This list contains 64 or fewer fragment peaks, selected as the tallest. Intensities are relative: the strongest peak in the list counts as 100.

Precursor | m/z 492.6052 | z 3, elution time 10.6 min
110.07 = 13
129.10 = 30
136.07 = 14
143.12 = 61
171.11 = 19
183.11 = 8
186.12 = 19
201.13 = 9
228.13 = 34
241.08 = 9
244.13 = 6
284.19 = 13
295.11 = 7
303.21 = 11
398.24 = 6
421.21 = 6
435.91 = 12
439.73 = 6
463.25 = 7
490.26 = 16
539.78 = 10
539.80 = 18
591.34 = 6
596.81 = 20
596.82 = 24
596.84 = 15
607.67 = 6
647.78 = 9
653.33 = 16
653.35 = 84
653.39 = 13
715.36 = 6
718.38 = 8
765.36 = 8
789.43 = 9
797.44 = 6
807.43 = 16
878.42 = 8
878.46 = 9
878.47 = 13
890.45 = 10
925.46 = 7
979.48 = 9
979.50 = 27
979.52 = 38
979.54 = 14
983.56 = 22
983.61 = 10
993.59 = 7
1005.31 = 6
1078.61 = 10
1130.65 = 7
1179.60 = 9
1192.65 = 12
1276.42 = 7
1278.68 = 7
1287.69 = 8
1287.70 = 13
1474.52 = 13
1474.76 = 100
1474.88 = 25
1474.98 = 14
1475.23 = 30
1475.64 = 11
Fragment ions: 463.25 (y5+), 591.34 (y6+ +K), 807.43 (y8+ +TD), 878.46 (y9+ +A), 439.73 (y9++), 979.50 (y10+ +T), 490.26 (y10++), 1078.61 (y11+ +V), 539.78 (y11++), 1192.65 (y12+ +N), 596.81 (y12++), 653.35 (y13++ +L), 435.91 (y13+++), 171.11 (b2+ +GI), 284.19 (b3+ +L), 398.24 (b4+ +N), 201.13 (y2-NH3+), 789.43 (y8-H2O+), 1287.69 (y13-H2O+), 143.12 (a2+)
Top candidate: GILNVTATDKSTGKA, almost certain, 99%
Modifications: none
Calculated mass: 1474.7991 Da
Precursor error: -3.6 ppm
Explained intensity: 35%
Cleavages seen: 8 of 14
Neutral mass: 1474.794 Da

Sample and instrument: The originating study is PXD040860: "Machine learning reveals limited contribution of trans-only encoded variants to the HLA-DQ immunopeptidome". Organism of origin: Homo sapiens. Sample details: run type: fraction series; strain: IHW09060; material: HLA-homozygous B lymphoblastoid cells; medium: RPMI with 15% fetal bovine serum and sodium pyruvate; extract: HLA-DQ-bound peptides (SPVL3 antibody affinity eluate); fraction: RP-HPLC fraction 19. Protease treatment was omitted before the peptides were measured. These spectra were measured on TripleTOF 5600.